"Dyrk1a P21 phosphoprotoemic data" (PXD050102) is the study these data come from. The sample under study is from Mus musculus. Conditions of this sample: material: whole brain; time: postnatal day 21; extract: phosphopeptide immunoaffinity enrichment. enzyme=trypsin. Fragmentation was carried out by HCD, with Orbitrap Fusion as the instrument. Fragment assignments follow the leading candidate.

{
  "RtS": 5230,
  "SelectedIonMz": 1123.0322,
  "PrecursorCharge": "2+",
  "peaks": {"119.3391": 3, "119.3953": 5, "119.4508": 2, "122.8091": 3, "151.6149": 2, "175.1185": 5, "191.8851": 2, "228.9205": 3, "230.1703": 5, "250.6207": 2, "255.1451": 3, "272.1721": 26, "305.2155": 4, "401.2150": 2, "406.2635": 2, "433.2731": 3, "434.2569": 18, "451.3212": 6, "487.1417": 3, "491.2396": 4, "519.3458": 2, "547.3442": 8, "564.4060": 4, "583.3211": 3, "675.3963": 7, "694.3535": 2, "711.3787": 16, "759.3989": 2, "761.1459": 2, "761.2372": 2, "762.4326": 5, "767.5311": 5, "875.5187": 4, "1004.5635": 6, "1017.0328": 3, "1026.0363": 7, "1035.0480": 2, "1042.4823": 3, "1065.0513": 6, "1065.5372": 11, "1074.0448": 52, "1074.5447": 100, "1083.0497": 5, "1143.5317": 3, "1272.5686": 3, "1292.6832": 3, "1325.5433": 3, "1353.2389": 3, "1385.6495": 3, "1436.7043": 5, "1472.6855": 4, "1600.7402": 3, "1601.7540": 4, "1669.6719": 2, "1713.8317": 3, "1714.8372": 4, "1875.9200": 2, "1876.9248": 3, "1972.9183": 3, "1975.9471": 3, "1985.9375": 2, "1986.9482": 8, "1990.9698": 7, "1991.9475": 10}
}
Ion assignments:
175.1185  y1
255.1451  y2-NH3
272.1721  y2
305.2155  cleaved tag
401.2150  y3
406.2635  a1
434.2569  b1
519.3458  a2
547.3442  b2
583.3211  y5-H3PO4
675.3963  b3
711.3787  y6-H3PO4
762.4326  b4
875.5187  b5
1004.5635  b6
1042.4823  y9-H3PO4
1074.0448  precursor-H3PO4(2+)
1074.5447  precursor-H3PO4(2+)+i
1143.5317  y10-H3PO4
1272.5686  y11-H3PO4
1385.6495  y12-H3PO4
1436.7043  b10
1472.6855  y13-H3PO4
1600.7402  y14-H3PO4
1601.7540  y14-H3PO4+i
1713.8317  y15-H3PO4
1714.8372  y15-H3PO4+i
1875.9200  b14-H3PO4
1876.9248  b14-H3PO4+i
Putative IDs:
1. [+304.2071]-EIQSLETSEDQLS[+79.9663]EPR, confident
PTMs: a TMTpro tag on the N-terminus and phosphorylation on S13 | Formula: C84[13C]7H151N22[15N]2O39P | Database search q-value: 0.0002 | From protein: Transmembrane protein 108 (Tmem108, Q8BHE4) | Species: Mus musculus | Neutral mass: 2244.050 Da | Stretches of unproven order: T7-D10, Q11-S13